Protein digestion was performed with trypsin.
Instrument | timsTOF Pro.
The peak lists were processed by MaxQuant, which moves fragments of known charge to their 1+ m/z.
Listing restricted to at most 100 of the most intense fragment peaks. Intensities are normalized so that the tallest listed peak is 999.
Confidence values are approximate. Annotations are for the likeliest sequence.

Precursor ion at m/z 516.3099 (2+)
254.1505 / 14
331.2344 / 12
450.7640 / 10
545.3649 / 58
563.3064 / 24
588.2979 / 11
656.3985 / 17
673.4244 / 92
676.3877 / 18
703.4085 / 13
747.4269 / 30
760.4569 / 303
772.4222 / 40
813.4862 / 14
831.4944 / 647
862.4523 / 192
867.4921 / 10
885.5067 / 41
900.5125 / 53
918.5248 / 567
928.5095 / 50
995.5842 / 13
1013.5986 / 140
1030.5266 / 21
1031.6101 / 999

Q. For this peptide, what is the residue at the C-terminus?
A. Lysine (K)

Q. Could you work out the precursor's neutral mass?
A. It comes to 1030.605 Da, via (m/z − 1.00728) × 2.

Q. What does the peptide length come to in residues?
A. 9 residues long.

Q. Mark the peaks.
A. 1031.6101 is precursor; 831.4944 is y7; 918.5248 is y8; 760.4569 is y6; 673.4244 is y5; 545.3649 is y4; 900.5125 is y8-H2O; 885.5067 is b8; 772.4222 is b7; 656.3985 is y5-NH3; 813.4862 is y7-H2O; 254.1505 is b3-H2O; 331.2344 is y3; 450.7640 is y8-H2O++; 867.4921 is b8-H2O

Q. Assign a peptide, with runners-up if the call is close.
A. LSASQK[hydroxyisobutyryl]ALK [0.90]

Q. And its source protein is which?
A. Cytochrome c oxidase subunit 4 isoform 1, mitochondrial (Cox4i1, P19783), residues 55 to 63.